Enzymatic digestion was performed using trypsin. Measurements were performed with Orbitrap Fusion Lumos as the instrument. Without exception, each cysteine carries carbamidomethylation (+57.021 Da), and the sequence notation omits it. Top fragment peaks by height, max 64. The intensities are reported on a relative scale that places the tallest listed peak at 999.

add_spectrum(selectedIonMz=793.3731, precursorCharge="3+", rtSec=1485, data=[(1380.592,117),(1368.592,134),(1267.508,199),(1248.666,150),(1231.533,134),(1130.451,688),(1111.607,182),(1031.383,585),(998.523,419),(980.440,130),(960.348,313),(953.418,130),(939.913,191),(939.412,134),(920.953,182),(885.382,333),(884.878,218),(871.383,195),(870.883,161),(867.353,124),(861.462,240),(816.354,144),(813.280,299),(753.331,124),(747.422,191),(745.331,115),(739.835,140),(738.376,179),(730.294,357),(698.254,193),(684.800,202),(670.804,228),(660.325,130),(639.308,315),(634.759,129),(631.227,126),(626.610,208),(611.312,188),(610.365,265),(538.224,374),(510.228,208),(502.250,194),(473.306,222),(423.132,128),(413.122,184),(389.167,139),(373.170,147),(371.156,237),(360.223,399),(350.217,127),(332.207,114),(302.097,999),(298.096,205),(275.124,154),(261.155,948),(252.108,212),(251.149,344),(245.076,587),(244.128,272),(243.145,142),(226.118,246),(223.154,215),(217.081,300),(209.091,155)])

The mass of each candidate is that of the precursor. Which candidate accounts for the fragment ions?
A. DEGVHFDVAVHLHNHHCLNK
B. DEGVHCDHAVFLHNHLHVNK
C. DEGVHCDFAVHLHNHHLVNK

Best fit: C
Ion types: b and y; matched: 6 for A, 17 for B and 23 for C.

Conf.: very strong, 99%
Peak annotations:
y2+	261.155
y3+	360.223
y4+	473.306
y5+	610.365
y6+	747.422
y7+	861.462
y8+	998.523
y9+	1111.607
y10+	1248.666
y15++	920.953
b2+	245.076
b3+	302.097
b5+	538.224
b6+	698.254
b7+	813.280
b8+	960.348
b9+	1031.383
b10+	1130.451
b11+	1267.508
b12+	1380.592
b14++	816.354
b15++	884.878
b16++	953.418
y2-H2O+	243.145
y2-NH3+	244.128
a2+	217.081
a5+	510.228
internal HL-CO	223.154
internal HL	251.149
internal HN	252.108
internal HH	275.124
internal HC	298.096
internal VHL	350.217
internal HNH	389.167
internal HCD	413.122
internal CDF	423.132
internal HLHN	502.250
b15++ iso1	885.382